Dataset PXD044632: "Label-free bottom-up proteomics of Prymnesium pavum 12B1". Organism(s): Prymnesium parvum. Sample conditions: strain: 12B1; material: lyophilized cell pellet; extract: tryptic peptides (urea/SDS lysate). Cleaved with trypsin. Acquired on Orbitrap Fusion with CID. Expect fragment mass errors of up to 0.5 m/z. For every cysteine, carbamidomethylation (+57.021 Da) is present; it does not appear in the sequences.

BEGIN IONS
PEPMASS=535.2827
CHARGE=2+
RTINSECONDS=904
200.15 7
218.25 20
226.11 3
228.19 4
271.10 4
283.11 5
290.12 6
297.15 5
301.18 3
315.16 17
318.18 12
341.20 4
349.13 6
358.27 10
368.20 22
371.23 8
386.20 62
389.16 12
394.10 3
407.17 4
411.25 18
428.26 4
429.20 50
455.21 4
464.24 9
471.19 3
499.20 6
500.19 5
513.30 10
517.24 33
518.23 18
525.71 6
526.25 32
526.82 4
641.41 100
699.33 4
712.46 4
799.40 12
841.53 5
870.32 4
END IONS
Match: AAQSAPPNVSK 99%
Modifications: none
Theoretical neutral mass: 1068.5564 Da
Error: -5.2 ppm
Explained intensity: 41%
Organism: Prymnesium parvum
Precursor neutral mass: 1068.551 Da
Stretches of unproven order: P6-K11
Matched peaks: 641.41 is y6, 712.46 is y7, 799.40 is y8, 464.24 is y9(2+), 271.10 is b3, 358.27 is b4, 429.20 is b5, 315.16 is y3-H2O, 341.20 is b4-NH3, 411.25 is b5-H2O